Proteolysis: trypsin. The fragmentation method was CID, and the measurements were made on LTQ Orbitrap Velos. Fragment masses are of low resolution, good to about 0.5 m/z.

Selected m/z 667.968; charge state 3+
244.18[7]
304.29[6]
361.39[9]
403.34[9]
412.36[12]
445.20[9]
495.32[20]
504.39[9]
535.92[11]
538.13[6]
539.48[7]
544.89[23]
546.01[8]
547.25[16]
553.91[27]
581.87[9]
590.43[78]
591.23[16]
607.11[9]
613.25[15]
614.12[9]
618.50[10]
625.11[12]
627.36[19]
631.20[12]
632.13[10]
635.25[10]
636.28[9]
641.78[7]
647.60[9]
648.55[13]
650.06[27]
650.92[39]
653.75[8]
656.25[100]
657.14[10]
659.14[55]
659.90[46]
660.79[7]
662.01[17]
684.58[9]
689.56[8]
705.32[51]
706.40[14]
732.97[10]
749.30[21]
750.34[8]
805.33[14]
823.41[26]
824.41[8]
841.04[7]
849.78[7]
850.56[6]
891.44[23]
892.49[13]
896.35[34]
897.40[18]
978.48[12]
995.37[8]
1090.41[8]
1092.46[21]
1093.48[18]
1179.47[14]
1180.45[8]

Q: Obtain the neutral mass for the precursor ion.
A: Using (m/z − 1.00728) × 3, the mass is 2000.882 Da.

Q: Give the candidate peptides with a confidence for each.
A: ERDHSPTPSVFNSDEER
Posterior probability: 0.99

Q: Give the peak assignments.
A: [(304.29, "y2+"), (635.25, "y5+"), (749.30, "y6+"), (896.35, "y7+"), (995.37, "y8+"), (1179.47, "y10+"), (590.43, "y10++"), (689.56, "y12++"), (732.97, "y13++"), (538.13, "b4+"), (823.41, "b7+"), (412.36, "b7++"), (504.39, "b9++"), (553.91, "b10++"), (627.36, "b11++"), (684.58, "b12++"), (705.32, "b6-NH3+"), (805.33, "b7-H2O+"), (495.32, "b9-H2O++"), (544.89, "b10-H2O++"), (618.50, "b11-H2O++"), (841.04, "b15-H2O++"), (625.11, "b5+ or y16+++"), (662.01, "prec-H2O+++"), (706.40, "b6-NH3+ isotope"), (750.34, "y6+ isotope"), (824.41, "b7+ isotope"), (897.40, "y7+ isotope"), (1180.45, "y10+ isotope")]